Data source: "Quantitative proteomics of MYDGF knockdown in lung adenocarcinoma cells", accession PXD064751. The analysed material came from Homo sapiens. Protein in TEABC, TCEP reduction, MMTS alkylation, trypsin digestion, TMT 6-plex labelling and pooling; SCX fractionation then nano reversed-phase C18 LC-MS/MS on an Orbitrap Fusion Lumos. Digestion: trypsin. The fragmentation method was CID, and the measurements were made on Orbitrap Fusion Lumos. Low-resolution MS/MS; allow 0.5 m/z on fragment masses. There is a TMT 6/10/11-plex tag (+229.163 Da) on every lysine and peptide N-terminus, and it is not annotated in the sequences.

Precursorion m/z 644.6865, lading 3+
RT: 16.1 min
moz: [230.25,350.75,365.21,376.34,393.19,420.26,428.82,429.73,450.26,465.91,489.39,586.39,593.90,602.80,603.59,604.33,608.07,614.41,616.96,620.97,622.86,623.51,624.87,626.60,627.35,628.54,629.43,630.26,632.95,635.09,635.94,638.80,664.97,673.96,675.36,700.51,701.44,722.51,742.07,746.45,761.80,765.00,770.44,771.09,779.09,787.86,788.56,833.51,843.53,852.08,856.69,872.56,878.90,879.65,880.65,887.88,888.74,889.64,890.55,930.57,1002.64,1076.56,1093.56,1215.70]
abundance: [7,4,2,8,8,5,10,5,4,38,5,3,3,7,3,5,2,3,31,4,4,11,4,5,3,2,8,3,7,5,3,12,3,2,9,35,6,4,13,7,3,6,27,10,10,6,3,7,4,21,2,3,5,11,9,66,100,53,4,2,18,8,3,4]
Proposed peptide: M(diox)GPGAASGGERPNLK
Confidence: 0.90
Other possibilities: none in contention
Monoisotopic mass: 1931.0300 Da
Bond coverage: 10 of 14
Residues the ladder does not order: P3-G4, G8-E10, P12-N13
Annotated peaks: {"350.75": "y4^2", "365.21": "a1", "376.34": "y1", "393.19": "b1", "428.82": "y5^2", "450.26": "b2", "489.39": "y2", "593.90": "y9^2", "604.33": "b4", "616.96": "b11^2", "629.43": "y10^2", "638.80": "p-H2O^3", "664.97": "y11^2", "675.36": "b5", "700.51": "y4", "701.44": "y4+i", "722.51": "b13^2", "742.07": "y13^2", "746.45": "b6", "779.09": "b14^2", "833.51": "b7", "856.69": "y5", "1076.56": "b10"}